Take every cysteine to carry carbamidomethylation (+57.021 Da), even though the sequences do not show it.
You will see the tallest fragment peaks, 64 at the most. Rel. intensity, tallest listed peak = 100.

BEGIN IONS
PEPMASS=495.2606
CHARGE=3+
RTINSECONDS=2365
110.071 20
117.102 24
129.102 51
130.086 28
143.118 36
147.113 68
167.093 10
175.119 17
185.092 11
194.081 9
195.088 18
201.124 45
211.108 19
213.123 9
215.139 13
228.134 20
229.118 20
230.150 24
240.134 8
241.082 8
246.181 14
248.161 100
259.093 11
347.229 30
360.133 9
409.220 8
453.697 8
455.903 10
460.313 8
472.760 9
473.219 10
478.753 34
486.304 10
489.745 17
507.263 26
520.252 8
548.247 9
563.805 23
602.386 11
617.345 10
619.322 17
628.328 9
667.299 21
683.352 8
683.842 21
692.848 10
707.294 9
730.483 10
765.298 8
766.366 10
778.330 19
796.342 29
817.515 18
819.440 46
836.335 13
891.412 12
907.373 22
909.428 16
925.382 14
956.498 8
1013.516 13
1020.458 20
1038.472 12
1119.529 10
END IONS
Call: VQ[Deamidated]ELGHGCAALVTK - 75%; VQELGHGCAALVTK selected as M+1 - 20%
The extra dalton could be deamidation or an isotope peak.
Protein match: Talin-1 (TLN1, Q9Y490); Species: Homo sapiens
Fragment ions (top candidate):
imm. H: 110.071
y1-H2O+: 129.102
y1-NH3+: 130.086
y1+: 147.113
internal-GH-CO: 167.093
internal-GH: 195.088
a2+: 201.124
b2-H2O+: 211.108
b2+: 229.118
y2-H2O+: 230.150
internal-Q[Deamidated]E-H2O: 241.082
y2+: 248.161
internal-Q[Deamidated]E: 259.093
y3+: 347.229
internal-GCAA: 360.133
y4+: 460.313
y9++: 478.753
y10++: 507.263
y11++: 563.805
y6+: 602.386
y12-H2O++: 619.322
y12++: 628.328
y13-H2O++: 683.842
y13++: 692.848
y8+: 819.440
y9+: 956.498
y10+: 1013.516
b11-H2O+: 1119.529

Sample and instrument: The material is from Homo sapiens. Conditions of this sample: clinical group: histologically normal; time: adult; material: platelets; extract: SDS-PAGE gel protein fractionation; method: gel fractionation, LTQ Orbitrap Elite; fraction: 01. Proteins were cut into peptides with trypsin. Note that fragmentation was by HCD.